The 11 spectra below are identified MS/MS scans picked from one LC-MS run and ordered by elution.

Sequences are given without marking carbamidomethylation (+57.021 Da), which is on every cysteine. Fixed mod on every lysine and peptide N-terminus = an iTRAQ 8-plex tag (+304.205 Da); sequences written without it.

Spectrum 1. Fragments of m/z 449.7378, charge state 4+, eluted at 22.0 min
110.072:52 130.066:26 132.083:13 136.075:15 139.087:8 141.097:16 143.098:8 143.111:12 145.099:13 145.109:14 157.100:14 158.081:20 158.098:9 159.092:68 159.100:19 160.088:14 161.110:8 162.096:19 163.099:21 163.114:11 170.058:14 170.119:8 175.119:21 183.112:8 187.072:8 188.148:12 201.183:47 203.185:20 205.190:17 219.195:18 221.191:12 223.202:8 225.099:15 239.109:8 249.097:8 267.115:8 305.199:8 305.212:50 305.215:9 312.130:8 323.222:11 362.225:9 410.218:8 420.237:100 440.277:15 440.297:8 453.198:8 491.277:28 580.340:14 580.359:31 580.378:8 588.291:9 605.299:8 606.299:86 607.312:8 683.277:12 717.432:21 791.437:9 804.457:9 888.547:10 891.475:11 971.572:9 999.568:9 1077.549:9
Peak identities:
ion	m/z
y2	580.359
y3	717.432
y4	804.457
y5	891.475
y6	1077.549
b1	420.237
b2	491.277
b3	606.299
b3-H2O	588.291
SSH internal	312.130
imm H	110.072
imm W	159.092
cleaved tag	305.212
Proposed sequence: DADLWSSHEK (prob. 99%)
Matched intensity: 43%; Bonds covered: 8 of 9; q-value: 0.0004

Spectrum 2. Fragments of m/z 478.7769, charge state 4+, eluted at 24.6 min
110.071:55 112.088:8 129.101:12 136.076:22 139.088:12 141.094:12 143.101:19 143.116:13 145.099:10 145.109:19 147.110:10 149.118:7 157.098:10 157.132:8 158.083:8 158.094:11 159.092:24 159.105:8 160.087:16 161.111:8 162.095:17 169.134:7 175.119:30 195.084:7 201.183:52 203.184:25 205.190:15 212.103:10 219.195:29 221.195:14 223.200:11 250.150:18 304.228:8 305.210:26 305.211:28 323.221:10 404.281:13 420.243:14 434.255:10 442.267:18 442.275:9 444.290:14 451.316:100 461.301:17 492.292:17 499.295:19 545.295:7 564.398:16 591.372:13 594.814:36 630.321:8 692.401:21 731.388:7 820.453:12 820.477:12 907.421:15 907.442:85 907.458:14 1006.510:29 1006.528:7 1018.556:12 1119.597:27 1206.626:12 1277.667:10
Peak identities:
ion	m/z
y1	451.316
y2	564.398
b1	420.243
b5	907.442
b6	1006.510
b7	1119.597
b8	1206.626
b9	1277.667
b11++	731.388
b8-H2O++	594.814
b9-H2O++	630.321
imm R-NH3	112.088
cleaved tag	305.211
Proposed sequence: DRDTDVLSAALK (prob. 99%)
Matched intensity: 32%; Bonds covered: 8 of 11; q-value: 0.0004

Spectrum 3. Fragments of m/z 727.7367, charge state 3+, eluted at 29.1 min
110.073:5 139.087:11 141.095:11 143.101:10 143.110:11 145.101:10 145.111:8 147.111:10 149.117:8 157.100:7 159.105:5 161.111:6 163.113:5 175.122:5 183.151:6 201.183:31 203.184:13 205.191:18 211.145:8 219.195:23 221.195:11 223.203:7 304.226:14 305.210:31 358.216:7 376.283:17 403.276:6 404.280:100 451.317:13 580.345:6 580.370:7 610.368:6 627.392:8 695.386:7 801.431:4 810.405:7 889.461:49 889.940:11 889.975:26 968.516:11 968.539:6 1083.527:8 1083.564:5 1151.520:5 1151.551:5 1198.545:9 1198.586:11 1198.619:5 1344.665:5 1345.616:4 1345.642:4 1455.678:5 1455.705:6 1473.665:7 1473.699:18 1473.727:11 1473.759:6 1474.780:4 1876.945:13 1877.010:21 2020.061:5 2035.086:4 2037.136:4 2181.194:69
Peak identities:
ion	m/z
y1	451.317
y2	580.370
y3	695.386
y4	810.405
y7	1151.551
y12++	889.461
b1	404.280
b11++	801.431
a1	376.283
precursor	2181.194
PLFIR internal	627.392
cleaved tag	305.210
Proposed sequence: VPLFIRPEDDDEK (prob. 99%)
Matched intensity: 40%; Bonds covered: 6 of 12; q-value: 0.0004

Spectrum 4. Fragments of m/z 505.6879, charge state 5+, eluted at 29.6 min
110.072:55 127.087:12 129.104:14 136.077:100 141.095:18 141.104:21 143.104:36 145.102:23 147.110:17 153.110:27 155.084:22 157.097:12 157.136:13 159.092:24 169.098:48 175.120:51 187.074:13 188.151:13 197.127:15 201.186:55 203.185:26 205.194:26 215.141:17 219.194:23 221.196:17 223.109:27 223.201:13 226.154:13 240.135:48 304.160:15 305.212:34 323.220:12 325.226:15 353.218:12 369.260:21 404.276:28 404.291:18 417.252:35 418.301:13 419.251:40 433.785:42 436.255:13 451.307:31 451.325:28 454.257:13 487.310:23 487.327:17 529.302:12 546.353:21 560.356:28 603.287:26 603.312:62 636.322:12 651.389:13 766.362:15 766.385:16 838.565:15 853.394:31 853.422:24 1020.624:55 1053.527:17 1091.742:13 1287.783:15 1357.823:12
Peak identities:
ion	m/z
y1	175.120
y2	304.160
y3	417.252
y5	603.312
y6	766.362
y7	853.394
y9	1053.527
b1++	369.260
b2++	433.785
b4	1020.624
b5++	560.356
b7	1287.783
a2	838.565
PAA internal	240.135
PAAI internal	353.218
imm Y	136.077
cleaved tag	305.212
Proposed sequence: KEPGVPAAITVSYGELER (prob. 99%)
Matched intensity: 37%; Bonds covered: 12 of 17; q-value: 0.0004

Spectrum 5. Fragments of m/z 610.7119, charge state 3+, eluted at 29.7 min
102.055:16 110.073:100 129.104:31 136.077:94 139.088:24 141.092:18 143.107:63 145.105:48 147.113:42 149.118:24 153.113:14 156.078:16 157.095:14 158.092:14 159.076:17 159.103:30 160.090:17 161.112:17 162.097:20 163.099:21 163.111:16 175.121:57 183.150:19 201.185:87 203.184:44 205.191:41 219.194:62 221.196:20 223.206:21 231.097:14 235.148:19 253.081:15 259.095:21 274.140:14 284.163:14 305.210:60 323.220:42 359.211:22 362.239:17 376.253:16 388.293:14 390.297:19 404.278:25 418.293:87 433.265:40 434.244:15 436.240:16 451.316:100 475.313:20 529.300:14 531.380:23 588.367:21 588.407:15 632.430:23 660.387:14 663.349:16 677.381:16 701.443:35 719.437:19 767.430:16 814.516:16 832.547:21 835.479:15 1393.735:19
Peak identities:
ion	m/z
y1	451.316
y2	588.367
b1	418.293
b2	531.380
b3	632.430
b5	832.547
b4-H2O	701.443
a1	390.297
imm E	102.055
imm H	110.073
cleaved tag	305.210
Proposed sequence: IITSLPIEAHK (prob. 98%)
Matched intensity: 27%; Bonds covered: 6 of 10; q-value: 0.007

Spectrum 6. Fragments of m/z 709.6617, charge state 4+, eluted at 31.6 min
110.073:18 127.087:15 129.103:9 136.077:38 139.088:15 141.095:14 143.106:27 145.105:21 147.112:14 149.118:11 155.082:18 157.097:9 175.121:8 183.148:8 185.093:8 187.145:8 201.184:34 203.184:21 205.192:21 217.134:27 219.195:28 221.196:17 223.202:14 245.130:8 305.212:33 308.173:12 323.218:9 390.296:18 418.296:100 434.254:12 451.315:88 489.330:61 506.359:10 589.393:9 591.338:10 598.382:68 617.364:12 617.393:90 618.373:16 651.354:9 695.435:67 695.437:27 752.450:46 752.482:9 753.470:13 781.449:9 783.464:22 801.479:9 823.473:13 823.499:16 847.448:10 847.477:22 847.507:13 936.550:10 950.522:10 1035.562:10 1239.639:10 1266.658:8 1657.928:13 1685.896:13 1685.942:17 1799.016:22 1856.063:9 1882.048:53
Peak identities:
ion	m/z
y1	451.315
y2	598.382
y3	695.437
y4	752.450
y5	823.499
y16++	936.550
b1	418.296
b2	489.330
b3	617.393
b5	801.479
b7	1035.562
b14	1685.942
b15	1799.016
b16++	950.522
b5-H2O	783.464
b16-H2O	1882.048
a1	390.296
a3	589.393
a14	1657.928
GP-CO internal	127.087
GP internal	155.082
PS-CO internal	157.097
PS internal	185.093
imm Y	136.077
cleaved tag	305.212
Proposed sequence: IAQPSYAPARPASALTLAGPFK (prob. 99%)
Matched intensity: 57%; Bonds covered: 14 of 21; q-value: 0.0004

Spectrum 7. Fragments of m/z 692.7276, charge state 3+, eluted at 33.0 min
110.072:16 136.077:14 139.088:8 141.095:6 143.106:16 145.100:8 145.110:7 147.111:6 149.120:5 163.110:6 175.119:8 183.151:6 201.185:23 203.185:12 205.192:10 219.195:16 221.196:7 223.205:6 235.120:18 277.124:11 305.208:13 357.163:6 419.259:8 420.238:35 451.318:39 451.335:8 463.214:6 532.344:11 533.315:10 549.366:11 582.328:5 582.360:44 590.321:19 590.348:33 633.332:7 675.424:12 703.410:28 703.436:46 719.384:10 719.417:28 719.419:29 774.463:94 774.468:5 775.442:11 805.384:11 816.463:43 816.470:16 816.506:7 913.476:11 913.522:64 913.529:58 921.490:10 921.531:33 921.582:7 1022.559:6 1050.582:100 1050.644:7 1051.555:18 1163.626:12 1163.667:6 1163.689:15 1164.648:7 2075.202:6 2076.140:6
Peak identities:
ion	m/z
y1	451.318
y2	582.360
y3	719.417
y4	816.470
y5	913.522
b1	420.238
b2	533.315
b3	590.348
b4	703.436
b5	774.468
b6	921.531
b7	1050.582
b8	1163.667
PH internal	235.120
PPHM internal	463.214
imm H	110.072
Proposed sequence: DLGLAFEIPPHMK (prob. 99%)
Matched intensity: 43%; Bonds covered: 12 of 12; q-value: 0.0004

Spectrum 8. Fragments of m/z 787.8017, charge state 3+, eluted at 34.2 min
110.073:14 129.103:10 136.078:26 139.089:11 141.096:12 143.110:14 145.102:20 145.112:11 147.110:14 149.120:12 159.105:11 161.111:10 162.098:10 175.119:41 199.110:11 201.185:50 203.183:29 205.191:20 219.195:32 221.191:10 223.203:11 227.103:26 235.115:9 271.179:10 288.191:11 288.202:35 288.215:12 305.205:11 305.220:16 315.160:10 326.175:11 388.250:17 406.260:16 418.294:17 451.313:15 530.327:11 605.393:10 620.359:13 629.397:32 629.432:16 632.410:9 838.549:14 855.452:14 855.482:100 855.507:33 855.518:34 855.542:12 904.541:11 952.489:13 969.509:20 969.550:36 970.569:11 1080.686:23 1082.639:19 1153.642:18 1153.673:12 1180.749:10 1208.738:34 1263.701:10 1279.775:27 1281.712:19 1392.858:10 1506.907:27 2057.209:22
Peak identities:
ion	m/z
y1	175.119
y2	288.202
y4	530.327
y5	629.397
y7	855.482
y8	969.550
y9	1082.639
y10	1153.673
y11	1281.712
b1	406.260
b2	838.549
b4	1080.686
b5	1208.738
b6	1279.775
b7	1392.858
b8	1506.907
y2-NH3	271.179
y11-H2O	1263.701
b13-NH3	2057.209
a5	1180.749
PE internal	227.103
Proposed sequence: TKLEQALNPEVLELR (prob. 99%)
Matched intensity: 44%; Bonds covered: 11 of 14; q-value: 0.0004

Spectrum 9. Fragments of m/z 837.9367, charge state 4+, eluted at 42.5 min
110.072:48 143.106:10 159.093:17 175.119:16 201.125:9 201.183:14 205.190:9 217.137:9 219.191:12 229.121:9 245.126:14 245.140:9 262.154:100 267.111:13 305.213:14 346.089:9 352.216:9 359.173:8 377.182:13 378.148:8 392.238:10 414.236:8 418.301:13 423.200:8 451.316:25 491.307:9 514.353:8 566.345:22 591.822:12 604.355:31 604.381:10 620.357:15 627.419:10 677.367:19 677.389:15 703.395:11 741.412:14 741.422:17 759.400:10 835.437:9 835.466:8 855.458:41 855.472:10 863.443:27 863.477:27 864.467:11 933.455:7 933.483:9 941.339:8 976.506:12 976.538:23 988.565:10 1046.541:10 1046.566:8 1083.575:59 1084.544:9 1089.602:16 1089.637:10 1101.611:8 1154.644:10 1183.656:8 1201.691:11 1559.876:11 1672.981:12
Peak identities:
ion	m/z
y1	451.316
y2	566.345
y3	703.395
b1	392.238
b2	491.307
b3	620.357
b4	677.367
b5	863.443
b6	976.538
b7	1089.637
imm H	110.072
imm W	159.093
cleaved tag	305.213
Proposed sequence: SVEGWILFVTGVHEEATEEDIHDK (prob. 90%)
Matched intensity: 25%; Bonds covered: 10 of 23; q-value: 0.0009

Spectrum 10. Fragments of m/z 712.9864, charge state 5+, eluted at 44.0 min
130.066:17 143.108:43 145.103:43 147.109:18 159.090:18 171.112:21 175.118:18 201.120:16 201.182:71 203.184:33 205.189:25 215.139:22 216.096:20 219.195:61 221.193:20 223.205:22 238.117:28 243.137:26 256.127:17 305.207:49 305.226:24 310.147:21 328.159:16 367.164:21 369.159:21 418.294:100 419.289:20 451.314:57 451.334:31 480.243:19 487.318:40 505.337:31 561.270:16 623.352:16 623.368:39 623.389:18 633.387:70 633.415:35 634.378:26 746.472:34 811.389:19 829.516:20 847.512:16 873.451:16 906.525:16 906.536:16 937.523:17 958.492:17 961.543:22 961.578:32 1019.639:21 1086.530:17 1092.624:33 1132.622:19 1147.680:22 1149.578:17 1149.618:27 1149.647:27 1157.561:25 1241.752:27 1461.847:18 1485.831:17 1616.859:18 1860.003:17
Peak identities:
ion	m/z
y1	451.314
y3	623.368
y5	1241.752
y7	1485.831
y8	1616.859
y9++	873.451
b1	418.294
b2	505.337
b3	633.387
b4	746.472
b5	847.512
b6	961.578
b7	1092.624
b8	1149.618
b2-H2O	487.318
b5-H2O	829.516
GPT-H2O internal	238.117
GPT internal	256.127
imm W	159.090
Proposed sequence: ISQLTNMGPTELLIEMEDWKGDK (prob. 99%)
Matched intensity: 37%; Bonds covered: 14 of 22; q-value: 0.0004

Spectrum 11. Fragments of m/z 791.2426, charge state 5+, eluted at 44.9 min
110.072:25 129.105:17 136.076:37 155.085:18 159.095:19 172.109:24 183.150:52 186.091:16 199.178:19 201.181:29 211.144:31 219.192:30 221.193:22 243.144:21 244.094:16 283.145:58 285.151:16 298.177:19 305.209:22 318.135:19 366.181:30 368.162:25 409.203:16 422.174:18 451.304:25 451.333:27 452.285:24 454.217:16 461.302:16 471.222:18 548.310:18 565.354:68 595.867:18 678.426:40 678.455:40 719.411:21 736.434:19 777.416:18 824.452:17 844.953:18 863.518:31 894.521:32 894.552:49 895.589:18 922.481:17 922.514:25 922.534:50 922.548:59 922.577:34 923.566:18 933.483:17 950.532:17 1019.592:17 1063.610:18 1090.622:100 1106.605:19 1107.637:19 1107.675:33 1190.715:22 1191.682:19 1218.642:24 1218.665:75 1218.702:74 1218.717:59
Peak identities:
ion	m/z
y2	565.354
y3	678.455
y5	863.518
y7	1106.605
b3	736.434
b5	922.548
b6	1019.592
b7	1090.622
b8	1218.702
b13++	844.953
b3-NH3	719.411
SPL internal	298.177
YFG internal	368.162
PLLQ internal	452.285
imm Y	136.076
cleaved tag	305.209
Proposed sequence: RFQSVPAQPGQTSPLLQYFGILLDQGQLNK (prob. 90%)
Matched intensity: 32%; Bonds covered: 10 of 29; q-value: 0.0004

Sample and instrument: Sample source (organism): Felis catus. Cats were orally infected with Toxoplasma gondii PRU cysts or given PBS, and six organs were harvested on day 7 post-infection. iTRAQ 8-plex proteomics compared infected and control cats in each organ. Tissue lysed in urea/thiourea, trypsin digestion, 8-plex iTRAQ labelling, SCX into 20 fractions, nanoLC on C18, TripleTOF 5600 data-dependent acquisition. Sample details: time: 7 days post-infection. Digestion protease: trypsin. Recorded on TripleTOF 5600.